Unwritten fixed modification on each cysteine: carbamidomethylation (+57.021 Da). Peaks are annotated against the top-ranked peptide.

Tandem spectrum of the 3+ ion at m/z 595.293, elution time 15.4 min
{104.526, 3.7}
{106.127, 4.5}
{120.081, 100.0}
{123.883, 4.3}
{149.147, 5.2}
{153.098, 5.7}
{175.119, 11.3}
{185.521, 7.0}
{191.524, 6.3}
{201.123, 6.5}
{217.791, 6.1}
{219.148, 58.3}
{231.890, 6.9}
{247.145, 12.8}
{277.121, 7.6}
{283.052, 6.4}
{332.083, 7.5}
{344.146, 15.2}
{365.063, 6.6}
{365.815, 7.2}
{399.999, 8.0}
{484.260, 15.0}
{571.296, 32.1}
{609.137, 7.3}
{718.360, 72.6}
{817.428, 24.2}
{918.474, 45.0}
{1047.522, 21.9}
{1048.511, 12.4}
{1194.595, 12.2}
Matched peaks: 175.119 y1, 484.260 y4, 571.296 y5, 718.360 y6, 817.428 y7, 918.474 y8, 1047.522 y9, 1194.595 y10, 247.145 b2, 1048.511 b9-18, 219.148 a2, 201.123 int(TV), 344.146 int(DDL), 120.081 immonium F
Possible sequences:
1) FVDDLFETVFSTAHR	near certain
Modifications: none
Chemical formula: C82H118N20O25
Explained intensity: 81%

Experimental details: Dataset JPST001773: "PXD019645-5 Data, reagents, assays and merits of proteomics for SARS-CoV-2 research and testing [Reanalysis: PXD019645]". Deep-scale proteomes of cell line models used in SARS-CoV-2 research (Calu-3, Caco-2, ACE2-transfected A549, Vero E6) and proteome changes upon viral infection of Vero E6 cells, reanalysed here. Protein digestion was performed with trypsin. Mass spectrometer used: Orbitrap Fusion Lumos.